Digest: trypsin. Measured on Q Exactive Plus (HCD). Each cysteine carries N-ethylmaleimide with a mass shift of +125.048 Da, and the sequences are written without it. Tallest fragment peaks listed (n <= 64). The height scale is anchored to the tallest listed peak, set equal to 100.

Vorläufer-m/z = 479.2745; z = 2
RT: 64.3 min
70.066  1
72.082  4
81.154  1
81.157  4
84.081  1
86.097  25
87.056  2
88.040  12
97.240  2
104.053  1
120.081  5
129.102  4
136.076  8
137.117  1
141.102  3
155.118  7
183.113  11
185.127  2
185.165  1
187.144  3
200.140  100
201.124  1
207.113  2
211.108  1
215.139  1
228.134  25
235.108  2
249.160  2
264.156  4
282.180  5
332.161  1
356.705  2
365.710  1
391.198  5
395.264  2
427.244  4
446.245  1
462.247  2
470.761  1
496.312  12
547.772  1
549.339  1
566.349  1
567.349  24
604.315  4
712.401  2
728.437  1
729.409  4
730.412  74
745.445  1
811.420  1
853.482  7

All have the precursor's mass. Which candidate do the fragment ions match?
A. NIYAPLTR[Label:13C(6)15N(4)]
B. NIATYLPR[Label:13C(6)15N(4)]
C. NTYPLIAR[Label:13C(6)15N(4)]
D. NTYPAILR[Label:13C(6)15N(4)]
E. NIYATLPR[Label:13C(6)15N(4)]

It is E, NIYATLPR[Label:13C(6)15N(4)]. Ion matches (b and y): 7 for A, 6 for B, 1 for C, 1 for D and 9 for E.

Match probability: 0.99
Matched peaks: 70.066 (imm P), 86.097 (imm L/I), 87.056 (a(1)), 136.076 (imm Y), 185.127 (y(1)), 187.144 (TL-CO internal), 200.140 (a(2)), 207.113 (YA-CO internal), 211.108 (b(2)-NH3), 215.139 (TL internal), 228.134 (b(2)), 235.108 (YA internal), 282.180 (y(2)), 356.705 (y(6)-H2O 2+), 365.710 (y(6) 2+), 391.198 (b(3)), 395.264 (y(3)), 470.761 (precursor-NH3 2+), 496.312 (y(4)), 549.339 (y(5)-H2O), 567.349 (y(5)), 712.401 (y(6)-H2O), 730.412 (y(6))